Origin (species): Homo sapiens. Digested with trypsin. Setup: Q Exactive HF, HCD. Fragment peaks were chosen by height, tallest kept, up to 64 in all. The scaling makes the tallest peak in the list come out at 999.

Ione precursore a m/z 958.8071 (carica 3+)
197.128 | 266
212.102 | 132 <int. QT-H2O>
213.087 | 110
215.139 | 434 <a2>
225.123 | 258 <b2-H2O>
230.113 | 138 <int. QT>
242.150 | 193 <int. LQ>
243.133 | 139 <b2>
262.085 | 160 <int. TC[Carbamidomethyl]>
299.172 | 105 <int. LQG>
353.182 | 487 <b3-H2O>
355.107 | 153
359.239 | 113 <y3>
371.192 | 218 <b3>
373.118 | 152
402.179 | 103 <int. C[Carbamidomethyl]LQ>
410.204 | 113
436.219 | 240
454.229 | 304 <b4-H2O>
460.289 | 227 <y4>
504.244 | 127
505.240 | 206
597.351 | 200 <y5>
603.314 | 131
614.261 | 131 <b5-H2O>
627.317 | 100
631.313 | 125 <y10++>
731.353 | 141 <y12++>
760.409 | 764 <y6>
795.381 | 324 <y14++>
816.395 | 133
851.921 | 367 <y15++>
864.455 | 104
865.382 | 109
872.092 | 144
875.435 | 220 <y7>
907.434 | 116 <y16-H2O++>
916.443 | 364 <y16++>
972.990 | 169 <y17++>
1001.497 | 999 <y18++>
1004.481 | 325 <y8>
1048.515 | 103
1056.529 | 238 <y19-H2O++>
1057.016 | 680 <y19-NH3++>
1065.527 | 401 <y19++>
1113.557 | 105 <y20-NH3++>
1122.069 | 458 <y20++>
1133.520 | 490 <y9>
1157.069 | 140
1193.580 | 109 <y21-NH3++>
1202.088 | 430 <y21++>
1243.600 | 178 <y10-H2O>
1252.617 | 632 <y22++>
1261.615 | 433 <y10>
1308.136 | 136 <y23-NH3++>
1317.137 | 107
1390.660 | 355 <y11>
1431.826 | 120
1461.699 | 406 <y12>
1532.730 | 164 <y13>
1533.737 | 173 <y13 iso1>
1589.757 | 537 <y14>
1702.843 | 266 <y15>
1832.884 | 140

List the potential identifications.
ELQTC[Carbamidomethyl]LQGLELGAAEKEEDYHTALR (confidence 99%)

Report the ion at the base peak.
The ion y18++ accounts for m/z 1001.497: the last 18 residues (GLELGAAEKEEDYHTALR), charge 2+.

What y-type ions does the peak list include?
y3, y4, y5, y6, y7, y8, y9, y10, y11, y12, y13, y14, y15, y16, y17, y18, y19, y20, y21 and y22.

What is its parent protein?
FYVE and coiled-coil domain-containing protein 1 (FYCO1, Q9BQS8), residues 314 to 338.